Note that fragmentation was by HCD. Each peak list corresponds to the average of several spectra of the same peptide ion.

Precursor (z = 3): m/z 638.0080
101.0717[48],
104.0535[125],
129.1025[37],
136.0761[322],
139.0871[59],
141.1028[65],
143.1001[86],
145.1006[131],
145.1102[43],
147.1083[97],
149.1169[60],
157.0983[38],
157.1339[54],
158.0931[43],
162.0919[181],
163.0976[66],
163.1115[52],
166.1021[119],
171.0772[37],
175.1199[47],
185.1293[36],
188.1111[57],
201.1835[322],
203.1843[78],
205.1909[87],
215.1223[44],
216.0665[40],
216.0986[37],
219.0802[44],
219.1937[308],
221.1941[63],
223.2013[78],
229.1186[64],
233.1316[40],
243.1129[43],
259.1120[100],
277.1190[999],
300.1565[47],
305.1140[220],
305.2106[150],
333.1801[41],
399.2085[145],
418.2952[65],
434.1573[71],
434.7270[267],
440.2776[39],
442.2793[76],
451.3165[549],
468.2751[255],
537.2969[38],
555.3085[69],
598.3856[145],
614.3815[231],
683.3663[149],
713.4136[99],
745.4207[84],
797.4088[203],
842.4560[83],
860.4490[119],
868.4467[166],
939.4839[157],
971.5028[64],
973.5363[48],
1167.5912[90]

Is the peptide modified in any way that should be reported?
Yes; an iTRAQ 8-plex tag on the N-terminus and an iTRAQ 8-plex tag on K11.

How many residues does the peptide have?
It contains 11 residues.

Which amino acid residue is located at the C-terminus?
Lysine, symbol K.

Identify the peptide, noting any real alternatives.
[+304.2054]-YSQNAALDMYK[+304.2054]
Chance of being right: 99%
Not ruled out: none found

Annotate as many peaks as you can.
101.0717 (imm. Q), 104.0535 (imm. M), 136.0761 (imm. Y), 300.1565 (int ALD), 305.2106 (tag ion), 440.2776 (a1), 451.3165 (y1), 468.2751 (b1), 537.2969 (b2-H2O), 555.3085 (b2), 614.3815 (y2), 683.3663 (b3), 745.4207 (y3), 797.4088 (b4), 860.4490 (y4), 868.4467 (b5), 939.4839 (b6), 973.5363 (y5), 1167.5912 (b8)

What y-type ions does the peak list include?
y1, y2, y3, y4 and y5.